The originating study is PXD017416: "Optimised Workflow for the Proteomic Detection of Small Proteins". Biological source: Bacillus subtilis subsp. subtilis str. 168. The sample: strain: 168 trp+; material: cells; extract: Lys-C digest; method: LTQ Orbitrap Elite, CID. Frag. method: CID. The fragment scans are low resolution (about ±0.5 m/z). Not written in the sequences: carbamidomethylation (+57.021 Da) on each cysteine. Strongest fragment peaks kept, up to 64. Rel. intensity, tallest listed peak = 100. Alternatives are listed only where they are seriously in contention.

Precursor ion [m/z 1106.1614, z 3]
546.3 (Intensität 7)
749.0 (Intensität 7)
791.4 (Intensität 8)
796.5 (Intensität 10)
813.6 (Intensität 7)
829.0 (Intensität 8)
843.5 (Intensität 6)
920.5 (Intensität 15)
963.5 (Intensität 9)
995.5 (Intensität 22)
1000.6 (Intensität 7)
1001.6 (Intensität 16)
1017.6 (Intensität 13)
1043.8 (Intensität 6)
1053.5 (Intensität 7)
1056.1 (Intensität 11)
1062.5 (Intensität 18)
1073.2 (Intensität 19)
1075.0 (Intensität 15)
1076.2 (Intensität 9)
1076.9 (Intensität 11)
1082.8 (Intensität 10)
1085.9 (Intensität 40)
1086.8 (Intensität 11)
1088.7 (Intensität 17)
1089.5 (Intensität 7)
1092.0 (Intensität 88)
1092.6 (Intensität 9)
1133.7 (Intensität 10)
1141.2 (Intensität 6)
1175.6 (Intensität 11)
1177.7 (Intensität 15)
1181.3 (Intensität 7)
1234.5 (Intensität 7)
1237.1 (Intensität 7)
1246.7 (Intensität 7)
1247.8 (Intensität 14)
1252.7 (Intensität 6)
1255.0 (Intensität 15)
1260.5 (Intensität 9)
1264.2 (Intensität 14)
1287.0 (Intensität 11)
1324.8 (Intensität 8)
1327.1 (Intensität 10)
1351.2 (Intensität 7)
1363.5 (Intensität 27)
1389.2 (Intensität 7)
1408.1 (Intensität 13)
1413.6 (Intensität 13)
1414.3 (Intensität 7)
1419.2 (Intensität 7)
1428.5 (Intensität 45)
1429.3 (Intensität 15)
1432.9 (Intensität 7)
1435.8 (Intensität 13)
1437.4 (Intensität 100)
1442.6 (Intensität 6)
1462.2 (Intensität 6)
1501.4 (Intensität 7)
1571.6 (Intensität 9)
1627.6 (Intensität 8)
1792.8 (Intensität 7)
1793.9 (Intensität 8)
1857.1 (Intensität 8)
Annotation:
  1437.4 y27^2+
  1092.0 b22^2+
  1428.5 y27-H2O^2+ or y27-NH3^2+
  1073.2 y31^3+
  1001.6 y9-H2O or y28^3+
  920.5 y8
  1133.7 y10
  1793.9 y17 isotope
  791.4 y7
  1246.7 y11
  1501.4 y28^2+
  1792.8 y17
  1351.2 y25-H2O^2+
  813.6 b9
  1043.8 y30^3+
  1252.7 y23^2+
Best candidate: (+43.01)-GSGAKPGTNPETCSHCGGSGQLNVEQNTPFGK 30%
Measured neutral mass: 3315.462 Da